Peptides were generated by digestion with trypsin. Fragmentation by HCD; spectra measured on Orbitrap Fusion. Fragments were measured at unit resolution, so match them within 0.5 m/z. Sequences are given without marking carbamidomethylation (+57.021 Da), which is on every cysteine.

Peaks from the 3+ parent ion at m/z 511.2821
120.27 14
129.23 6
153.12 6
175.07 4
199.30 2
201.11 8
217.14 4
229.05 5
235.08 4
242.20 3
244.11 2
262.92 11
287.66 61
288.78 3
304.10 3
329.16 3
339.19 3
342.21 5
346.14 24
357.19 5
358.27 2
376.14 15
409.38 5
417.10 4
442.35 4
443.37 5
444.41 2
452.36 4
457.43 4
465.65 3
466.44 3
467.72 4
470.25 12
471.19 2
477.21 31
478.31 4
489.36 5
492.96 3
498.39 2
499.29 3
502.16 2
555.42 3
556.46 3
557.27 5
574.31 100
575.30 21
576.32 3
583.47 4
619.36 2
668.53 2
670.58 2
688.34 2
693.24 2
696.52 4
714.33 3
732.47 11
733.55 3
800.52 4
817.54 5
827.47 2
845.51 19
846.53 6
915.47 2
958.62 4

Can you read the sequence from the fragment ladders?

A neutral mass of 1530.824 Da follows from the precursor at m/z 511.2821 with charge 3+.

Starting from water plus a proton (19.018), the y series reads from the C-terminus:
y1 175.07: +156.05 = R
y3 346.14: +171.07 = a gap that fits G + N (order open)
y4 477.21: +131.07 = M
y5 574.31: +97.10 = P
y7 800.52: +226.21 = a gap that fits E + P, or L/I + L/I (order open)
y8 915.47: +114.95 = D
Last y -> MH+ (whole peptide): 616.36 = an open gap

Beginning at a proton (1.007), read the b ions from the N-terminus:
b2 262.92: +261.91 = a gap that fits D + F, or D + M(+15.99), or M + M, or V + Y (order open)
b3 376.14: +113.22 = L/I
b4 489.36: +113.22 = L/I
b6 732.47: +243.11 = a gap that fits D + K/Q, or E + N, or G + W, or R + S (order open)
b7 845.51: +113.04 = L/I
b8 958.62: +113.11 = L/I

From b 489.36, y 915.47 and the neutral mass: 128.01 = K/Q

From these steps alone: <261.91>LL(K/Q)DLLPM<171.07>R. I and L are not distinguished.

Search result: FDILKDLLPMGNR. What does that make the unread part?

FD weighs 262.095, for the gap of 261.91.
GN weighs 171.064, for the gap of 171.07.
The whole peptide comes to 1530.823 Da, against 1530.824 measured.

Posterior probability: 99%
Interpreted peaks:
- y1, 175.07
- a2, 235.08
- b2, 262.92
- y5²⁺, 287.66
- y3-NH3, 329.16
- y3, 346.14
- b3, 376.14
- y4, 477.21
- y4 13C, 478.31
- b4, 489.36
- y5-NH3, 557.27
- y5, 574.31
- y5 13C, 575.30
- b6, 732.47
- b6 13C, 733.55
- y7, 800.52
- b7-H2O, 827.47
- b7, 845.51
- b7 13C, 846.53
- y8, 915.47
- b8, 958.62